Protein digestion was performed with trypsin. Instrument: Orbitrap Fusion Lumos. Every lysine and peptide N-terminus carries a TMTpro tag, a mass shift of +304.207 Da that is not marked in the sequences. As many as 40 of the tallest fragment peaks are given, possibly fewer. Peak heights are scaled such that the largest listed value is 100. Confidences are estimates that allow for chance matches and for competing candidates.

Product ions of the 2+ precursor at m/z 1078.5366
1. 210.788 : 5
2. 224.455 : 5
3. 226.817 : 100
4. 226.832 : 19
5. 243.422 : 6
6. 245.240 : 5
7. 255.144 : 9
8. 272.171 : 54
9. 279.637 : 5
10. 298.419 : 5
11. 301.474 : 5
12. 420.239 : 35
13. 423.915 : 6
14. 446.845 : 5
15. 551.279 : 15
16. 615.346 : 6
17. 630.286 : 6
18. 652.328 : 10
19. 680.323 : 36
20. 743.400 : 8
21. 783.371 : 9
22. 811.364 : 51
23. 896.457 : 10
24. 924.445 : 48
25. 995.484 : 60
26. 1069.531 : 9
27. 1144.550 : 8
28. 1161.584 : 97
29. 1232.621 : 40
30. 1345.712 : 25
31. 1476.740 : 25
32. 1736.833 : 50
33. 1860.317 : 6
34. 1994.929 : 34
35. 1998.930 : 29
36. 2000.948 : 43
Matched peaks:
  272.171 y2 +PR
  615.346 y5 +TLE
  743.400 y6 +Q
  1161.584 y10
  1232.621 y11 +A
  1345.712 y12 +L
  1476.740 y13 +M
  1736.833 y15 +ME
  420.239 b1 +D
  551.279 b2 +M
  680.323 b3 +E
  811.364 b4 +M
  924.445 b5 +L
  995.484 b6 +A
  255.144 y2-NH3
  1144.550 y10-NH3
  652.328 a3
  783.371 a4
  896.457 a5
  1069.531 prec-H2O^2
Interpretation: DMEMLAPGYTQTLEPR (0.99)
Calculated mass: 2155.0614 Da; Explained intensity: 68%; Backbone bonds with an ion: 9 of 15; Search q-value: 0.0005; Order not fixed by the main ion series: P7-T10, T12-E14, P15-R16